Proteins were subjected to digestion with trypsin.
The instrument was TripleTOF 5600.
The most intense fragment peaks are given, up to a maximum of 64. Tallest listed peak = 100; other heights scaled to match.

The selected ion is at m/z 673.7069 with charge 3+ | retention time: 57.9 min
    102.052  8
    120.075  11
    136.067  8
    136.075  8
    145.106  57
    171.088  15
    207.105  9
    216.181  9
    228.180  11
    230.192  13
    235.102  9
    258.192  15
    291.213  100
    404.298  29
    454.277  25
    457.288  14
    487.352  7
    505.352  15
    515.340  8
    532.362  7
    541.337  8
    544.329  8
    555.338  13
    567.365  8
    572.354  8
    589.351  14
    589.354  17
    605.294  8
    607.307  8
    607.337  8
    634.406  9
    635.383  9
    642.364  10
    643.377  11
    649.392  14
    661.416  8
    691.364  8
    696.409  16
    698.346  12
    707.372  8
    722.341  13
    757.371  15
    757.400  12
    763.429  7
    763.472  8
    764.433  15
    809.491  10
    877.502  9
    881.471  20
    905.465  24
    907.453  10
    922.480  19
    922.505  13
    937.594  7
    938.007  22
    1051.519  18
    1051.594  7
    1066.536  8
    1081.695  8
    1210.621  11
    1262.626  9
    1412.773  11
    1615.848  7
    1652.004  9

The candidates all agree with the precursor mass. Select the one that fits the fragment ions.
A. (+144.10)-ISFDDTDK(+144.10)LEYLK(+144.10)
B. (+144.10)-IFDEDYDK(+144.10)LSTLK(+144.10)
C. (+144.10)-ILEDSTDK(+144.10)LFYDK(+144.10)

A, namely (+144.10)-ISFDDTDK(+144.10)LEYLK(+144.10). Number of matched b and y ions: 13 for A, 5 for B and 3 for C.

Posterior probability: 0.99
Assigned peaks: {"136.075": "imm(Y)", "258.192": "b1", "291.213": "y1", "404.298": "y2", "541.337": "y6++", "567.365": "y3", "649.392": "y8++", "696.409": "y4", "722.341": "b5", "809.491": "y5", "881.471": "y12++", "1081.695": "y6", "1210.621": "b8", "1412.773": "y9"}